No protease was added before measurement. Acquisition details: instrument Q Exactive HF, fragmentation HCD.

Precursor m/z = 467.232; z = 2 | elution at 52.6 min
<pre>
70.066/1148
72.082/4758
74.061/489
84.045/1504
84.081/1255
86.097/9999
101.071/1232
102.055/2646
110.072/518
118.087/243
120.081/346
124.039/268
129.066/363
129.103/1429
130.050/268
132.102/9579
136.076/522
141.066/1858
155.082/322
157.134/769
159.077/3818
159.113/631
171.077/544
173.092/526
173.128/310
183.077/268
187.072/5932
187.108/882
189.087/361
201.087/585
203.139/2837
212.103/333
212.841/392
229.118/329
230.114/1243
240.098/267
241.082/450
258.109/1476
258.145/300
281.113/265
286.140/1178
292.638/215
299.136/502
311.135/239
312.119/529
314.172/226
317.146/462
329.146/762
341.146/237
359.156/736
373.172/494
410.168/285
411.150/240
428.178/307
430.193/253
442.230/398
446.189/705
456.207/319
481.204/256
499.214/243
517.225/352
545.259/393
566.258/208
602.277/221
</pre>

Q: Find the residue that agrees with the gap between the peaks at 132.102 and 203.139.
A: Measured gap 71.037 versus residue mass 71.037: a match to alanine (A).

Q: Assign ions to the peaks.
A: 72.082 [Imm-V], 74.061 [Imm-T], 84.045 [Imm-E-18], 86.097 [Imm-L/I], 101.071 [Imm-Q], 102.055 [Imm-E], 132.102 [y1], 159.077 [a2], 159.113 [internal-VS-28], 171.077 [internal-ST-18], 173.092 [internal-EA-28], 183.077 [internal-EA-18], 187.072 [b2], 187.108 [internal-VS], 189.087 [internal-ST], 201.087 [internal-EA], 203.139 [y2], 212.103 [internal-TQ-18], 229.118 [internal-EV], 230.114 [internal-TQ], 240.098 [internal-QE-18], 258.109 [internal-QE], 258.145 [a3], 286.140 [b3], 299.136 [internal-STQ-18], 311.135 [internal-QEA-18], 314.172 [y3-18], 317.146 [internal-STQ], 329.146 [internal-QEA], 341.146 [internal-TQE-18], 359.156 [internal-TQE], 373.172 [b4], 430.193 [internal-TQEA], 442.230 [y4-18], 446.189 [internal-STQE], 456.207 [b5-18], 602.277 [b6]

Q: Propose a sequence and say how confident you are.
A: GEVSTQEAL
Estimated confidence: secure

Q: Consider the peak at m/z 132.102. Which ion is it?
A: m/z 132.102 corresponds to y1, i.e. the last residue (L), charge 1+.